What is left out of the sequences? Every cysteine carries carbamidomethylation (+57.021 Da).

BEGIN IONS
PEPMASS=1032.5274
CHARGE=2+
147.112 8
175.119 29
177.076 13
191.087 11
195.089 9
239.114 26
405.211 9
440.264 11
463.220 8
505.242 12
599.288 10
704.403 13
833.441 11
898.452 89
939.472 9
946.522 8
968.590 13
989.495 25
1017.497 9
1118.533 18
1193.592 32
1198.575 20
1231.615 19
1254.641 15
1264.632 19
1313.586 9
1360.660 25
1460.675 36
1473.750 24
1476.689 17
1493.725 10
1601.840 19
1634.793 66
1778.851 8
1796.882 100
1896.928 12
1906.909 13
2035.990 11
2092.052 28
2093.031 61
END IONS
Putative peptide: SVFEKLELEGDEATGAAAVK - high
Modified residues: none
Calculated mass: 2063.0423 Da
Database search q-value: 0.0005
Source protein: Chaperonin GroEL (groL1, A0ABY3Z162)
Protein positions: 422-441
Neutral mass: 2063.040 Da
Cleavage: one end was not made by the enzyme
Fragment matches: 147.112 [y1]; 405.211 [int FEK]; 463.220 [b4]; 704.403 [b6]; 833.441 [b7]; 939.472 [y18++]; 946.522 [b8]; 989.495 [y11]; 1118.533 [y12]; 1231.615 [y13]; 1360.660 [y14]; 1473.750 [y15]; 1601.840 [y16]

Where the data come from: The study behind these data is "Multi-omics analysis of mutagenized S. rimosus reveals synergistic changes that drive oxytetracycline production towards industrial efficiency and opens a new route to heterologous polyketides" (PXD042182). Taxon: Streptomyces rimosus subsp. rimosus. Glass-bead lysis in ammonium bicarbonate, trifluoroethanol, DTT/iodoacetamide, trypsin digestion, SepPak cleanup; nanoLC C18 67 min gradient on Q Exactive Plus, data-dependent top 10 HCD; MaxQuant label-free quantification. The protease used was trypsin. The software merged each recognised isotope cluster into one peak at charge 1.